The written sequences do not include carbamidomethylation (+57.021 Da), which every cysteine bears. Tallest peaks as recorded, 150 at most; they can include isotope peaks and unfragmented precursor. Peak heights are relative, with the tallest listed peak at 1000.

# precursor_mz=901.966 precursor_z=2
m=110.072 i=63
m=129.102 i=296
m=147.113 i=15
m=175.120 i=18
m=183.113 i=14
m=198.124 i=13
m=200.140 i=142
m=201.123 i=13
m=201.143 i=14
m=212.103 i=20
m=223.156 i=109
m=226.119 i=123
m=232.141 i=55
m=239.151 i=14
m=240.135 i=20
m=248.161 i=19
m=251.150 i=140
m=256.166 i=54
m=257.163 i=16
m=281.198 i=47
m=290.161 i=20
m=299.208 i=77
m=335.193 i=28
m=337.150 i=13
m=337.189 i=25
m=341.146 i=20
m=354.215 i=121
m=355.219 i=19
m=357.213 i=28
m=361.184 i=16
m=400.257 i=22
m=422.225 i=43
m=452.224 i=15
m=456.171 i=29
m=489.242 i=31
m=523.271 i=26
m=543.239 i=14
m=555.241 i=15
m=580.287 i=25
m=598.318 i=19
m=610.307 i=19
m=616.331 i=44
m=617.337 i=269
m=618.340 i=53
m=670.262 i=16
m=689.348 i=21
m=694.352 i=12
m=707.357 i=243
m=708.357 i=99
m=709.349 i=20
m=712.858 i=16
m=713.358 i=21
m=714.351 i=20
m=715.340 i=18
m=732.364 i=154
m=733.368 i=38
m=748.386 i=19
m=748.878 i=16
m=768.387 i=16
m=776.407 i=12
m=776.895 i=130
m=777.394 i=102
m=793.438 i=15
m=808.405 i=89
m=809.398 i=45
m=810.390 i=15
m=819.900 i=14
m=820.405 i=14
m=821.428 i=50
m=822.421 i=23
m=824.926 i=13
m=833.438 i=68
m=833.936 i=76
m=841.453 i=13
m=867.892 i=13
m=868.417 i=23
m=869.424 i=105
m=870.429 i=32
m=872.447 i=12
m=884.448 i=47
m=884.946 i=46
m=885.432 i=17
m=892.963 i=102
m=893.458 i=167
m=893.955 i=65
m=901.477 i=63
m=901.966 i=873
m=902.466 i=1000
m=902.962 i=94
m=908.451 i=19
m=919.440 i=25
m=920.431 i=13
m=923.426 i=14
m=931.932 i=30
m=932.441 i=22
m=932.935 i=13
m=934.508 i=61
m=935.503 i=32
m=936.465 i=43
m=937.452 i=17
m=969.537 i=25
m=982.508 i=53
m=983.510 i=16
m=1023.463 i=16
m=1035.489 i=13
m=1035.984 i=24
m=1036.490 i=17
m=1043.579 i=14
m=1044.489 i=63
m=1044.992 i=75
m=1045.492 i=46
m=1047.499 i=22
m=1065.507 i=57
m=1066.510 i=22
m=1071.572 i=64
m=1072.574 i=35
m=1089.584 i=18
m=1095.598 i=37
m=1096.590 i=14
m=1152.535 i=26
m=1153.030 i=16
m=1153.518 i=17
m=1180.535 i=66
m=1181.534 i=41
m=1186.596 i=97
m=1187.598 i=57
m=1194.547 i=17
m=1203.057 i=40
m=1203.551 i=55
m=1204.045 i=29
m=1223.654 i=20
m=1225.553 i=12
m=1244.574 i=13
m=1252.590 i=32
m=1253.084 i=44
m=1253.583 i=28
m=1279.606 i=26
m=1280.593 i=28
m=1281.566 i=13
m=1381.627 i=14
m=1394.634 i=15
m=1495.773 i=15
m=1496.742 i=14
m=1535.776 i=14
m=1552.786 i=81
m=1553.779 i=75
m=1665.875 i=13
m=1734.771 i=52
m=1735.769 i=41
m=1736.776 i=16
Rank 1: HLGGSQQLLHN[Deamidated]KQEGR 99%
Calculated mass: 1801.9183 Da; Bond coverage: 14 of 15; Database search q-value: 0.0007
Matched peaks:
110.072,immonium H
175.120,y1+
223.156,a2+
232.141,y2+
251.150,b2+
257.163,int(KQ)
290.161,b3-H2O+
361.184,y3+
452.224,b5+
489.242,y4+
580.287,b6+
617.337,y5+
618.340,y5+ isotope
714.351,y6-H2O+
715.340,y6-NH3+
732.364,y6+
733.368,y6+ isotope
748.386,y13++
768.387,y14-NH3++
776.895,y14++
777.394,y14++ isotope
793.438,a8+
821.428,b8+
824.926,y15-NH3++
833.438,y15++
833.936,y15++ isotope
869.424,y7+
870.429,y7+ isotope
892.963,parent-H2O++
893.458,parent-NH3++
893.955,parent-NH3++ isotope
901.966,parent++
902.466,parent++ isotope
902.962,parent++ 2nd isotope
934.508,b9+
982.508,y8+
983.510,y8+ isotope
1043.579,a10+
1071.572,b10+
1072.574,b10+ isotope
1095.598,y9+
1186.596,b11+
1187.598,b11+ isotope
1223.654,y10+
1495.773,y13+
1552.786,y14+
1553.779,y14+ isotope
1665.875,y15+

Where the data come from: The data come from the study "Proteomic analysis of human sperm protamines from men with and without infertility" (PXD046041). Source organism: Homo sapiens. Enzyme used for proteolysis: trypsin. Run on Orbitrap Fusion Lumos.